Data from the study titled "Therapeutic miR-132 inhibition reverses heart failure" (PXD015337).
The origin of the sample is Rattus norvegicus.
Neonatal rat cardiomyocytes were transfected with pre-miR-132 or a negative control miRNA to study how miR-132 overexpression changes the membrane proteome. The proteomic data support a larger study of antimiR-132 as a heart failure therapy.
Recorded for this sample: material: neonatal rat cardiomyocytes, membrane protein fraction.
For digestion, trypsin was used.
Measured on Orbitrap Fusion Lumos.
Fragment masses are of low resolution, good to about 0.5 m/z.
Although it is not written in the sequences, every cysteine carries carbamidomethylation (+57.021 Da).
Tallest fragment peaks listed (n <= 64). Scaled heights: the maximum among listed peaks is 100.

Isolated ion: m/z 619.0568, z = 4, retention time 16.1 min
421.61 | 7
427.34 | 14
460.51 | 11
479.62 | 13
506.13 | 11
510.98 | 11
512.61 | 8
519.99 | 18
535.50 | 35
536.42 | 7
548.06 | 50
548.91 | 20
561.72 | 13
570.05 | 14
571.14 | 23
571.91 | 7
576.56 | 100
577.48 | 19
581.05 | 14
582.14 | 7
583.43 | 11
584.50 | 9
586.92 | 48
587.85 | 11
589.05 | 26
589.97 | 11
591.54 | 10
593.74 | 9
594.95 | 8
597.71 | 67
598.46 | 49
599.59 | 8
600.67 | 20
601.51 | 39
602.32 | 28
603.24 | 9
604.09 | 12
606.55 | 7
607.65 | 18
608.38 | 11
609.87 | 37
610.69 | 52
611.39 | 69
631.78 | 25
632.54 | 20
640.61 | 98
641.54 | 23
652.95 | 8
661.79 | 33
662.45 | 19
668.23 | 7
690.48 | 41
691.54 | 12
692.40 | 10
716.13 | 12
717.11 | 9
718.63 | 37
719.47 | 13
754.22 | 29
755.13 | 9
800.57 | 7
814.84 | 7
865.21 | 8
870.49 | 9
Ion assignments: 640.61 = y13 2+ | 597.71 = b14 2+ | 548.06 = b13 2+ or y11 2+ | 586.92 = y19 3+ | 718.63 = y15 2+ | 535.50 = y17 3+ | 661.79 = b15 2+ | 754.22 = y16 2+ | 519.99 = b12 2+ | 870.49 = b10 | 652.95 = b15-H2O 2+
Peptide: GDTGAKGEPGPAGVQGPPGPAGEEGKR, probable, 90%
Formula: C103H165N33O38; Precursor error: -0.5 ppm; Explained intensity: 31%; Cleavages seen: 6 of 26; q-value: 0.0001; Protein: Collagen alpha-1(I) chain (Col1a1, P02454); Residues: 432-458; Measured neutral mass: 2472.198 Da